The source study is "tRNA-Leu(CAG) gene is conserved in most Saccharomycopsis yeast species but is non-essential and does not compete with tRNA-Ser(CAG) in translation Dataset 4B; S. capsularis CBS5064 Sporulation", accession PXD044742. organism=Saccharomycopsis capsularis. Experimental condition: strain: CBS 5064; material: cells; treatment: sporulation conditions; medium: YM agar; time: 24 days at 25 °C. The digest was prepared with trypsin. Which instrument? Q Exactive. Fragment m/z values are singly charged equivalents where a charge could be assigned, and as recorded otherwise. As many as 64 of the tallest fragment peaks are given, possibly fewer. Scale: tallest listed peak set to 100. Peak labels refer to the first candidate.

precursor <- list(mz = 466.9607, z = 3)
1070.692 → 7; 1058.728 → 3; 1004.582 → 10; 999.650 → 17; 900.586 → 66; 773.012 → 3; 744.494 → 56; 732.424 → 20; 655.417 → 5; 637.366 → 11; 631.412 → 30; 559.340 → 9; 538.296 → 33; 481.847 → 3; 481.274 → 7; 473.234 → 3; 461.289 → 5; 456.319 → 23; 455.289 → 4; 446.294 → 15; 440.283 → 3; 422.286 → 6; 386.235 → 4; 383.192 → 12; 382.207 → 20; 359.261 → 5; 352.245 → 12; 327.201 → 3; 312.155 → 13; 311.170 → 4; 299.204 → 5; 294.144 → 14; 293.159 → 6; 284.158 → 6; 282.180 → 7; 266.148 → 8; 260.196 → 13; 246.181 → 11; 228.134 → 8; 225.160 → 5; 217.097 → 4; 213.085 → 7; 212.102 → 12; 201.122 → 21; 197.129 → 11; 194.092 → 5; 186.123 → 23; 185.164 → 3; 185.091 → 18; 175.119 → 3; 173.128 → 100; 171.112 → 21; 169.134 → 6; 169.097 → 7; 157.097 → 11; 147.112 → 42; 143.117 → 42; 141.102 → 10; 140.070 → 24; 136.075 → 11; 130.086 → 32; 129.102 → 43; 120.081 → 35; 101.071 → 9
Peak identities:
173.128 int(TV-CO)
900.586 y8
744.494 y6
129.102 y1-H2O
147.112 y1
143.117 int(VA-CO)
538.296 b6-H2O
130.086 y1-NH3
631.412 y5
201.122 int(TV)
171.112 int(VA)
382.207 b4-H2O
999.650 y9
446.294 y4
312.155 b3-NH3
212.102 b2-H2O
383.192 b4-NH3
246.181 y2
157.097 int(VG)
637.366 b7-H2O
101.071 a1
228.134 int(AVG)
213.085 b2-NH3
1070.692 y10
481.274 b5-H2O
422.286 y7(2+)
461.289 precursor-NH3(3+)
299.204 int(IK(+57.02))
359.261 y3
311.170 b3-H2O
327.201 int(VAVG)
Interpretation: QTVAVGVIK(+57.02)SIVK
Confidence: very likely, 90%
Mods: carbamidomethylation on K9
Chemical formula: C63H115N17O18
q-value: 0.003
From protein: Elongation factor 1-alpha (DASC09_009800, A0AAV5QFD5)
Residues: 429-441
Measured neutral mass: 1397.860 Da